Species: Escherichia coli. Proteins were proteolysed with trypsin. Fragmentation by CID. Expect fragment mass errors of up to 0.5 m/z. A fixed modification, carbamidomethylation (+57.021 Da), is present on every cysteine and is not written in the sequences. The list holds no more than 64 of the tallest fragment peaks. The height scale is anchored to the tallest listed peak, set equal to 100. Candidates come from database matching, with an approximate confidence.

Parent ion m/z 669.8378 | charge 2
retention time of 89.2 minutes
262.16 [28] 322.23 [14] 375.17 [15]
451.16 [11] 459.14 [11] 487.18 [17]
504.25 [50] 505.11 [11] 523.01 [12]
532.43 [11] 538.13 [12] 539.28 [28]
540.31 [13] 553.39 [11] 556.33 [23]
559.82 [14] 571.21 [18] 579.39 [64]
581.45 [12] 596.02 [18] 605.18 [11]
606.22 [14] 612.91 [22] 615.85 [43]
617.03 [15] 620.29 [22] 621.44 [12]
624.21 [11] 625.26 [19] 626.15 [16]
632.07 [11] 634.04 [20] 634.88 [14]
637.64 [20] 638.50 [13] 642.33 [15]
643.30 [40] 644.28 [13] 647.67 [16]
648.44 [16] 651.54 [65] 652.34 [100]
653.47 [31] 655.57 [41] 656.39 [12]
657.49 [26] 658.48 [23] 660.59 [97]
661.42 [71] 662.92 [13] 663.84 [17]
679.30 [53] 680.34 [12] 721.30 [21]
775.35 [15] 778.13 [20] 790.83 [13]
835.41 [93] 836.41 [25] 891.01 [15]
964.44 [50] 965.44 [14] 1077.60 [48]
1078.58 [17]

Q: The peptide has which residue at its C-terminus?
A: Arginine (R).

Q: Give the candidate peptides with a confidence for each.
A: FNLEGVDLEFR
Conf.: high, 99%
Also possible: nothing close

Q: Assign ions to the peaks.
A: 262.16 is b2; 322.23 is y2; 375.17 is b3; 451.16 is y3; 487.18 is b4-17; 504.25 is b4; 505.11 is b4 isotope; 539.28 is y9^2; 642.33 is b6-18; 643.30 is b6-17; 644.28 is b6-17 isotope; 660.59 is p-18^2; 679.30 is y5; 680.34 is y5 isotope; 775.35 is b7; 835.41 is y7; 836.41 is y7 isotope; 964.44 is y8; 965.44 is y8 isotope; 1077.60 is y9; 1078.58 is y9 isotope